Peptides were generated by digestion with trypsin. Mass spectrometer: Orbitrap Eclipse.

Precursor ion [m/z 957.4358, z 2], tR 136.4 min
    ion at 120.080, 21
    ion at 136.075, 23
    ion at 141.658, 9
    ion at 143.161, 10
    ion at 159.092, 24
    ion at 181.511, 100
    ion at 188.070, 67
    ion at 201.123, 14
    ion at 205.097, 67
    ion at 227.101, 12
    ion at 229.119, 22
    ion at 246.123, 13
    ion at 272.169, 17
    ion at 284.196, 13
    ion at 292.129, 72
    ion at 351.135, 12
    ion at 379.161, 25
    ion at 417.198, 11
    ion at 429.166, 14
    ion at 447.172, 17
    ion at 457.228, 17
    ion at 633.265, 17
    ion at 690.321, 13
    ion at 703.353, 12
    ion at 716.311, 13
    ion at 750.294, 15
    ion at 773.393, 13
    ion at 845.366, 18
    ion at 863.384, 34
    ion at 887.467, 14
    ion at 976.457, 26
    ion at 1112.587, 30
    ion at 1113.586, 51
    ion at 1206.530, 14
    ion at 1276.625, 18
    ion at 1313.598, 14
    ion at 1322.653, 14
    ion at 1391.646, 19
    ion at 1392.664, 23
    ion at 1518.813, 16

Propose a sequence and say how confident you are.
IDLDSDGFLTESELSSW (confidence 0.99)

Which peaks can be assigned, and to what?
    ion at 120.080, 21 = F immonium
    ion at 136.075, 23 = ?
    ion at 141.658, 9 = ?
    ion at 143.161, 10 = ?
    ion at 159.092, 24 = W immonium
    ion at 181.511, 100 = ?
    ion at 188.070, 67 = ?
    ion at 201.123, 14 = a2
    ion at 205.097, 67 = y1
    ion at 227.101, 12 = ?
    ion at 229.119, 22 = b2
    ion at 246.123, 13 = ?
    ion at 272.169, 17 = ?
    ion at 284.196, 13 = ?
    ion at 292.129, 72 = y2
    ion at 351.135, 12 = ?
    ion at 379.161, 25 = y3
    ion at 417.198, 11 = internal SELS
    ion at 429.166, 14 = ?
    ion at 447.172, 17 = internal TESE
    ion at 457.228, 17 = b4
    ion at 633.265, 17 = ?
    ion at 690.321, 13 = ?
    ion at 703.353, 12 = ?
    ion at 716.311, 13 = b7
    ion at 750.294, 15 = ?
    ion at 773.393, 13 = ?
    ion at 845.366, 18 = b8-H2O
    ion at 863.384, 34 = b8
    ion at 887.467, 14 = ?
    ion at 976.457, 26 = b9
    ion at 1112.587, 30 = ?
    ion at 1113.586, 51 = ?
    ion at 1206.530, 14 = ?
    ion at 1276.625, 18 = ?
    ion at 1313.598, 14 = ?
    ion at 1322.653, 14 = ?
    ion at 1391.646, 19 = ?
    ion at 1392.664, 23 = ?
    ion at 1518.813, 16 = ?

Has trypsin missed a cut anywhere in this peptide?
None.

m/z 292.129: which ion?
m/z 292.129 corresponds to y2, i.e. the last 2 residues (SW), charge 1+.